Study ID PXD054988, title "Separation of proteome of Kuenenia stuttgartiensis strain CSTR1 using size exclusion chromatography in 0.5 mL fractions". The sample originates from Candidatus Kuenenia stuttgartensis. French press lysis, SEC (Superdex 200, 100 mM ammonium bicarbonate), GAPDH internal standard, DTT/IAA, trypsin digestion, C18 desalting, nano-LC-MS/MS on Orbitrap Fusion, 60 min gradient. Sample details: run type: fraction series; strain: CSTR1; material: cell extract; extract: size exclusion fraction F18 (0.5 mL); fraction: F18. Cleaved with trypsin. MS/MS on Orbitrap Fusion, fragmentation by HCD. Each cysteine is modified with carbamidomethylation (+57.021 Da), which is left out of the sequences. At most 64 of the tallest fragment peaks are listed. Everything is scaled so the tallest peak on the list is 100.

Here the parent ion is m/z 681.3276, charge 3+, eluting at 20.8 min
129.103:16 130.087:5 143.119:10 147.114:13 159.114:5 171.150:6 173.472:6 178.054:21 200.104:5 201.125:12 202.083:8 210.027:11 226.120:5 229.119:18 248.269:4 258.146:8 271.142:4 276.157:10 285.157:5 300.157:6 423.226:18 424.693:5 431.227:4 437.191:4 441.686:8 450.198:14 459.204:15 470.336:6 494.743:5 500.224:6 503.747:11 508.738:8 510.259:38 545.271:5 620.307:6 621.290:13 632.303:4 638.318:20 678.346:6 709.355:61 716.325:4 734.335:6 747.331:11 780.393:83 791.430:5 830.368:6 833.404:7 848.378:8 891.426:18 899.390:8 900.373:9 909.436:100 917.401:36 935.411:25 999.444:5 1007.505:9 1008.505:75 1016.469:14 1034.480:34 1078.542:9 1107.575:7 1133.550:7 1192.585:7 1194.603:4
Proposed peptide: SNKTNSDTSVVEAAQSFEK (confidence 0.99)
Modifications: none; Elemental formula: C84H136N24O35; Precursor error: +0.5 ppm; Matched intensity: 78%; Bond coverage: 16 of 18; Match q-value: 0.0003; Source protein: Probable periplasmic serine endoprotease DegP-like (degP, Q1Q2D9); Position in protein: 35-53; Taxon: Kuenenia stuttgartiensis; Neutral mass: 2040.961 Da; Specificity: one end was not made by the enzyme; Order taken from the database: S1-N2, K3-T4
Fragment matches: y1-H2O = 129.103, y1-NH3 = 130.087, y1 = 147.114, int(AQ) = 200.104, int(VE-CO) = 201.125, b2 = 202.083, int(VE) = 229.119, y2-H2O = 258.146, int(AAQ) = 271.142, y2 = 276.157, int(VEA) = 300.157, y3 = 423.226, b8^2 = 424.693, b4 = 431.227, b9-H2O^2 = 459.204, b10-H2O^2 = 508.738, y4 = 510.259, b5 = 545.271, y5-H2O = 620.307, y5-NH3 = 621.290, b6 = 632.303, y5 = 638.318, y6 = 709.355, b7 = 747.331, y7 = 780.393, b8-H2O = 830.368, b8 = 848.378, y8-H2O = 891.426, y8 = 909.436, b9-H2O = 917.401, b9 = 935.411, y9 = 1008.505, b10-H2O = 1016.469, b10 = 1034.480, y10 = 1107.575, b11 = 1133.550, y11 = 1194.603